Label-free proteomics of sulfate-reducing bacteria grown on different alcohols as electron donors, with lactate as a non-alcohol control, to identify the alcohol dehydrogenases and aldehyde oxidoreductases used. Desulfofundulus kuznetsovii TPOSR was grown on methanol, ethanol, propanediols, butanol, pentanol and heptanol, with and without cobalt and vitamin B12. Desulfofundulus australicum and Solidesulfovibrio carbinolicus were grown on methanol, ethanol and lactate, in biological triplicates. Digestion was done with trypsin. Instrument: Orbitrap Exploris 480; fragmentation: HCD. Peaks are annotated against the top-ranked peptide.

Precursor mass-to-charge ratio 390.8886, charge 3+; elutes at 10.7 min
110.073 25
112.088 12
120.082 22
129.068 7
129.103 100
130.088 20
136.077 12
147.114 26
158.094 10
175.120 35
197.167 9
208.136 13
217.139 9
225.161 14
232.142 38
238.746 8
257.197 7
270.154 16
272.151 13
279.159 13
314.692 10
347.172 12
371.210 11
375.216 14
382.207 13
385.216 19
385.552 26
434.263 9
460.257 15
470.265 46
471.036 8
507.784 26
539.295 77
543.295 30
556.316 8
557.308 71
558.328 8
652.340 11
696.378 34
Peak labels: 175.12 is y1 +R | 232.14 is y2 +G | 347.17 is y3 +D | 543.30 is y5 +PV | 272.15 is y5^2 | 507.78 is y9^2 | 375.22 is b3 +RFA | 314.69 is b5^2 +PR | 470.27 is b8^2 +PVD | 158.09 is y1-17 | 385.22 is p-17^3 | 112.09 is immonium R-17 | 120.08 is immonium F | 385.55 is p-17^3+i
Sequence: RFAPRPVDGR
Confidence in the match: 99%
Close rivals: none
Mods: none | Calculated mass: 1169.6418 Da | Precursor error: +1.9 ppm | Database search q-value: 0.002 | Protein match: Methyltransferase type 11 (C3Y92_03095, A0A4P6HGL2) | Location: 82-91 | Residues whose order the peaks leave open: F2-A3, P4-R5, P6-V7